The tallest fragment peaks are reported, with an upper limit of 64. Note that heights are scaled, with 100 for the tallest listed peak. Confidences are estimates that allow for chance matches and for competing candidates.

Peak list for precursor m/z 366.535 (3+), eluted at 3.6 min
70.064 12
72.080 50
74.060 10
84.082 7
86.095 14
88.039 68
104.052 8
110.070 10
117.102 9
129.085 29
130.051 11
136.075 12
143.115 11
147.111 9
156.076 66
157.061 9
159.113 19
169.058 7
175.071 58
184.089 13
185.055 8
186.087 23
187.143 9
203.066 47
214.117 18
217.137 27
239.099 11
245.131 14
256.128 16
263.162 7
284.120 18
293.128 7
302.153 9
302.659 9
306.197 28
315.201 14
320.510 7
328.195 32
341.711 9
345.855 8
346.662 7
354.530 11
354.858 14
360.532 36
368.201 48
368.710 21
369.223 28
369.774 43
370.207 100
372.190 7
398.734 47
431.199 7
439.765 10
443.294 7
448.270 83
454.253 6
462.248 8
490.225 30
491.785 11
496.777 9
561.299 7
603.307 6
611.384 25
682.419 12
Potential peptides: {"DSVNAPAKPAK": "99%"}
Mods: none; Elemental formula: C47H80N14O16; Monoisotopic mass: 1096.5877 Da; Order taken from the database: P6-A7, P9-A10
Ion assignments: 70.06: imm P | 72.08: imm V | 74.06: y1++ | 84.08: imm K-NH3 | 88.04: a1 | 147.11: y1 | 175.07: a2 | 185.06: b2-H2O | 186.09: NA internal | 203.07: b2 | 214.12: VN internal | 284.12: b3-H2O | 306.20: y6++ | 315.20: y3 | 328.20: y10+++ | 341.71: y7++ | 360.53: p-H2O+++ | 398.73: y8++ | 443.29: y4 | 448.27: y9++ | 491.79: y10++ | 611.38: y6 | 682.42: y7

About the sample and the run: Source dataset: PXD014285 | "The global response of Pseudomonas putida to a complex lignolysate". Origin (species): Pseudomonas putida KT2440. Sample details: strain: KT2440; material: cell pellet; time: 10 hours. Proteins were digested with trypsin. Analysis was carried out on 6550 iFunnel Q-TOF LC/MS.